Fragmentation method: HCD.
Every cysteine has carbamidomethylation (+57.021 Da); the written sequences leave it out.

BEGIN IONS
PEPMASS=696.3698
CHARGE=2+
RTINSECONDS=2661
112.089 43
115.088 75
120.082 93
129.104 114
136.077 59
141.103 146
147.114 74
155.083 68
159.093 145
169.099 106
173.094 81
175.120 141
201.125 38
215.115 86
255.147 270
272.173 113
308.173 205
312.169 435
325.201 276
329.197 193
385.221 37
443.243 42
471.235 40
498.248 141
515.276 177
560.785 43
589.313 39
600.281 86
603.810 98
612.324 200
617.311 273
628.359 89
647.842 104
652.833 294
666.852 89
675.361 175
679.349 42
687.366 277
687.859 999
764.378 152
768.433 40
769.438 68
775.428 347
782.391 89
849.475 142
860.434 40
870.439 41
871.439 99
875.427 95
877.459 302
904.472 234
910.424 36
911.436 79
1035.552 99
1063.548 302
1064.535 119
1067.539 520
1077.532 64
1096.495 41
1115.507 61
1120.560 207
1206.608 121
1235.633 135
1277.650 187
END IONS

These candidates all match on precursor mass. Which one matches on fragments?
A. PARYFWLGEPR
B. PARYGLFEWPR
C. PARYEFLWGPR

Candidate C: PARYEFLWGPR. Matched fragment ions of the b and y series: 10 for A, 10 for B and 18 for C.

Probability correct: 0.99
Fragment assignments:
175.120 → y1
272.173 → y2
329.197 → y3
515.276 → y4
628.359 → y5
775.428 → y6
904.472 → y7
1067.539 → y8
612.324 → y9++
647.842 → y10++
169.099 → b2
325.201 → b3
617.311 → b5
764.378 → b6
877.459 → b7
1063.548 → b8
1120.560 → b9
560.785 → b9++
255.147 → y2-NH3
312.169 → y3-NH3
498.248 → y4-NH3
1206.608 → y9-NH3
603.810 → y9-NH3++
1277.650 → y10-NH3
308.173 → b3-NH3
471.235 → b4-NH3
600.281 → b5-NH3
860.434 → b7-NH3
141.103 → a2
589.313 → a5
1035.552 → a8
687.366 → precursor-H2O++
687.859 → precursor-NH3++
155.083 → internal-GP
112.089 → imm R-NH3
120.082 → imm F
136.077 → imm Y
159.093 → imm W